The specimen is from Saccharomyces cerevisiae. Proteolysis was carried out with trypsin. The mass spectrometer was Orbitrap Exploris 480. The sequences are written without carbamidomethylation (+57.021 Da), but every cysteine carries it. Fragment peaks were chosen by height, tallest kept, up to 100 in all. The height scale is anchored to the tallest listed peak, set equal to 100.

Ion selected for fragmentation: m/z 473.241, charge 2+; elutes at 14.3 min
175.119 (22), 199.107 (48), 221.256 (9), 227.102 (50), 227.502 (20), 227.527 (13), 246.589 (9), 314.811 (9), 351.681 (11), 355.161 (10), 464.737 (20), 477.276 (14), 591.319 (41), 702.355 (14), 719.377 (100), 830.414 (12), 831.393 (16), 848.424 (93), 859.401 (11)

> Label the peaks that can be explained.
mz,ion
175.119,y1 +R
477.276,y4 +SSK
591.319,y5 +N
719.377,y6 +Q
848.424,y7 +E
227.102,b2 +PE
355.161,b3 +Q
702.355,y6-NH3
351.681,y6-NH3^2
830.414,y7-H2O
831.393,y7-NH3
199.107,a2

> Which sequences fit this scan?
PEQNSSKR (0.99)

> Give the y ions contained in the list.
y1, y4, y5, y6 and y7.

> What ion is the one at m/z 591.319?
Peak at m/z 591.319, assigned y5: the last 5 residues (NSSKR), charge 1+.

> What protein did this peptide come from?
Rotenone-insensitive NADH-ubiquinone oxidoreductase, mitochondrial (NDI1, P32340), residues 355 to 362.